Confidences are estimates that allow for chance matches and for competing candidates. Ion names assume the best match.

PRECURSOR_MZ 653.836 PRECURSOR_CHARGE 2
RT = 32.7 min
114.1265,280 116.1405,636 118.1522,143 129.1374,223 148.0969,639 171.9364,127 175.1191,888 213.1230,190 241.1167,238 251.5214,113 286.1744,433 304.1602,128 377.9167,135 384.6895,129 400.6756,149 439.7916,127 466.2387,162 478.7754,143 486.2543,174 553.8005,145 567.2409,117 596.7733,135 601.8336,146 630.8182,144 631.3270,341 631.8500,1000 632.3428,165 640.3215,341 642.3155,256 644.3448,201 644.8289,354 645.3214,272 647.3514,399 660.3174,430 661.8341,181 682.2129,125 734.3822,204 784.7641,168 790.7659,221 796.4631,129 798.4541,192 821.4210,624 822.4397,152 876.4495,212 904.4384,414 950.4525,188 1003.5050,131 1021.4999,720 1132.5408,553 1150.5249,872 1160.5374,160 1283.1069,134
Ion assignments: 175.1191 is y1, 304.1602 is y2, 647.3514 is y5, 734.3822 is y6, 821.4210 is y7, 950.4525 is y8, 1021.4999 is y9, 1150.5249 is y10, 286.1744 is b2, 486.2543 is b4, 660.3174 is b6, 904.4384 is b8, 1003.5050 is b9, 1132.5408 is b10, 642.3155 is b6-H2O, 129.1374 is a1, 644.8289 is precursor-H2O++, 645.3214 is precursor-NH3++
Top candidate: K[+28.0313]EAESSPFVER
Estimated probability: 65%
Not ruled out: [+28.0313]-KEAESSPFVER (confidence 25%)
Positional isomers that this scan does not fully resolve.
Precursor neutral mass: 1305.657 Da

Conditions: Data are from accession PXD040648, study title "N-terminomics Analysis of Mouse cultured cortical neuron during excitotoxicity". Organism: Mus musculus. RIPA lysates, acetone precipitation, reduction/alkylation, light/heavy formaldehyde dimethylation, 1:1 mixing, trypsin digestion, polyglycerol-aldehyde negative selection of N-terminal peptides (TAILS), SDB-RPS desalting, fractionation, LC-MS/MS on LTQ-Orbitrap. Sample conditions: strain: C57BL/6; material: primary cortical neurons (embryonic, 7 days in vitro); medium: neurobasal medium with B27; extract: N-terminal peptide enrichment (TAILS); fraction: fraction 1. The enzyme used for digestion was trypsin. Fragment spectra were generated by HCD and measured on LTQ Orbitrap.